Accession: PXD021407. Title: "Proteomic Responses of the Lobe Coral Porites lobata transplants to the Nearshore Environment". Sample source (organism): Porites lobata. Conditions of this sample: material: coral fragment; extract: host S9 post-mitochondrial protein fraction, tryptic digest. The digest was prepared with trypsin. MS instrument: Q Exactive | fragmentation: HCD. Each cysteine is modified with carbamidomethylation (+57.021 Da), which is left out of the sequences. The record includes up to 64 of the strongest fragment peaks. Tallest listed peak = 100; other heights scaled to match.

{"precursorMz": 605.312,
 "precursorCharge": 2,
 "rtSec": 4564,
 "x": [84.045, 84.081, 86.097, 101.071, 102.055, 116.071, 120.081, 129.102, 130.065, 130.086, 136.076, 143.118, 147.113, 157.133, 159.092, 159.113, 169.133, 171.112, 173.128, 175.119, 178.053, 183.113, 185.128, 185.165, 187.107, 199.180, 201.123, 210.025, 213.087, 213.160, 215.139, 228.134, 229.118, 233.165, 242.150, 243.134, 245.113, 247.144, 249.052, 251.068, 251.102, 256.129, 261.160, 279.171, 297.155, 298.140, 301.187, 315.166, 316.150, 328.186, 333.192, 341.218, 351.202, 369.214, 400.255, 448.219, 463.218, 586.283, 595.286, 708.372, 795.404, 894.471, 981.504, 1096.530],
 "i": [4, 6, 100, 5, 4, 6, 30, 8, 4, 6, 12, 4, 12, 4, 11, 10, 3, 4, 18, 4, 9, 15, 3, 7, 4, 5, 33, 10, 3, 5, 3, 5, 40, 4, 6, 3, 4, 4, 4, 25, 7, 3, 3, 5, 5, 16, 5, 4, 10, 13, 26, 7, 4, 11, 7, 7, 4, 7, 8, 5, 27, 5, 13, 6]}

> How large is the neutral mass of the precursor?
Using (m/z − 1.00728) × 2, the mass is 1208.609 Da.

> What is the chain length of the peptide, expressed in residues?
It has 10 residues.

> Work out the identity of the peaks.
147.113 -> y1 +K | 333.192 -> y2 +W | 448.219 -> y3 +D | 595.286 -> y4 +F | 708.372 -> y5 +L | 795.404 -> y6 +S | 894.471 -> y7 +V | 981.504 -> y8 +S | 1096.530 -> y9 +D | 229.118 -> b2 +LD | 316.150 -> b3 +S | 129.102 -> y1-H2O | 130.086 -> y1-NH3 | 298.140 -> b3-H2O | 201.123 -> a2 | 159.113 -> int SV-CO | 187.107 -> int SV | 233.165 -> int LF-CO | 261.160 -> int LF | 463.218 -> int SLFD | 84.081 -> immonium K-NH3 | 86.097 -> immonium L/I | 120.081 -> immonium F | 159.092 -> immonium W

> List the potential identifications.
1. LDSVSLFDWK 99%

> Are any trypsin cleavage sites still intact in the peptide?
None present.

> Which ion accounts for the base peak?
The signal at m/z 86.097 corresponds to immonium L/I, namely the immonium ion of leucine or isoleucine.

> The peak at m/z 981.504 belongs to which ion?
The signal at m/z 981.504 is annotated y8: the last 8 residues (SVSLFDWK), charge 1+.